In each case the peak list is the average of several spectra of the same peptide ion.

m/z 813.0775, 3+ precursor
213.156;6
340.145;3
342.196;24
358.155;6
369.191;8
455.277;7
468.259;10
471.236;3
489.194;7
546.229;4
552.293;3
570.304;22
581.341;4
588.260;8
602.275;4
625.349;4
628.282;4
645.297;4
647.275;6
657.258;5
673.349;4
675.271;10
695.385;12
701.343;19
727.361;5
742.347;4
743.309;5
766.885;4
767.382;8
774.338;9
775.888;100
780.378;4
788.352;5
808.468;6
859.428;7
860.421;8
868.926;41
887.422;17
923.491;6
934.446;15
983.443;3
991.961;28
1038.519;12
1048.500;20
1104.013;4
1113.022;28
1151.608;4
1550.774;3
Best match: VIELDMWPNSTIDDINIVHGR (99%)
Mods: none
Calculated mass: 2436.2107 Da
Matched intensity: 88%
Peak annotations:
* 213.156 = b2
* 340.145 = internal ELD-H2O
* 342.196 = b3
* 358.155 = internal ELD
* 369.191 = y3
* 455.277 = b4
* 468.259 = y4
* 471.236 = internal IELD
* 489.194 = internal ELDM
* 546.229 = internal LDMW
* 552.293 = b5-H2O
* 570.304 = b5
* 581.341 = y5
* 628.282 = internal PNSTID
* 673.349 = a6
* 695.385 = y6
* 701.343 = b6
* 727.361 = y13²⁺
* 742.347 = y19³⁺
* 766.885 = y14-H2O²⁺
* 767.382 = y14-NH3²⁺
* 775.888 = y14²⁺
* 808.468 = y7
* 859.428 = a7
* 860.421 = y15-NH3²⁺
* 868.926 = y15²⁺
* 887.422 = b7
* 923.491 = y8
* 934.446 = y16²⁺
* 983.443 = y17-NH3²⁺
* 991.961 = y17²⁺
* 1038.519 = y9
* 1048.500 = y18²⁺
* 1104.013 = y19-H2O²⁺
* 1113.022 = y19²⁺
* 1151.608 = y10
* 1550.774 = y14

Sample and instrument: The origin of the sample is Zea mays. Peptides were fragmented with CID.